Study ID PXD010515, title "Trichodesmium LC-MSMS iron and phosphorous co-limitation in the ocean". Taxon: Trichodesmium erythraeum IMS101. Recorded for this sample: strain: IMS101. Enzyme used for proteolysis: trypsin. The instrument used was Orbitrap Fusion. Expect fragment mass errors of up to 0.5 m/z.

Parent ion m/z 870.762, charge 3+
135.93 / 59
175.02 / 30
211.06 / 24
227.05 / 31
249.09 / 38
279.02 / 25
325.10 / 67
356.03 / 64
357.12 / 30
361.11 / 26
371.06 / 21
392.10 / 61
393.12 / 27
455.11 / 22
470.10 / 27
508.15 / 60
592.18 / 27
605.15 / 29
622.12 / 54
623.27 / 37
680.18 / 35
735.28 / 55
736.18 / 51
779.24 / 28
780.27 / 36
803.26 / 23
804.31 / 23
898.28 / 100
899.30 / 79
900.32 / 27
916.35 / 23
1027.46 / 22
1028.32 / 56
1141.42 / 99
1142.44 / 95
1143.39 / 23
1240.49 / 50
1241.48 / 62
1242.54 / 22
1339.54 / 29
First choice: LYDLSPLNPEEVVNEYLNFADR (0.99)
Modifications: none
Elemental formula: C118H176N28O39
Calculated mass: 2609.2649 Da
Intensity explained: 45%
Bond coverage: 13 of 21
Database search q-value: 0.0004
Taxon: Trichodesmium erythraeum
Precursor neutral mass: 2609.264 Da
Stretches of unproven order: L1-D3, L4-S5, P6-N8, P9-E11, A20-D21
Fragment assignments:
- y_1, 175.02
- y_3, 361.11
- y_4, 508.15
- y_5, 622.12
- y_6, 735.28
- y_7, 898.28
- y_8, 1027.46
- y_9, 1141.42
- y_10, 1240.49
- y_11, 1339.54
- b_3, 392.10
- b_5, 592.18
- b_8, 916.35
- y_5-NH3, 605.15
- a_2, 249.09
- imm Y, 135.93